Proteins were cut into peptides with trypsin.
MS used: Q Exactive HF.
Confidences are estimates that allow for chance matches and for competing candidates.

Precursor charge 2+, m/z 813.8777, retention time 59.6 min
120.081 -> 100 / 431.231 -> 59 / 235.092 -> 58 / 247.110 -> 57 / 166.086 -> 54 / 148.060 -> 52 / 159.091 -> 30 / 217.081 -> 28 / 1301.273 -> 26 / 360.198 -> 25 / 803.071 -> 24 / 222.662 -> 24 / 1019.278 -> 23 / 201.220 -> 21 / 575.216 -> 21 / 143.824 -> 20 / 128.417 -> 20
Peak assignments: y1 +E (148.06), y2 +S (235.09), b2 +VM(+15.99) (247.11), b3 +I (360.20), b4 +A (431.23), y2-H2O (217.08), immonium F (120.08), immonium W (159.09)
Top candidate: VM(+15.99)IAIGGWGDTAGFSE, 0.90
Modifications: oxidation on M2 | Precursor mass error: +0.8 ppm | Cleavages seen: 5 of 15 | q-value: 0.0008 | Termini: one end was not made by the enzyme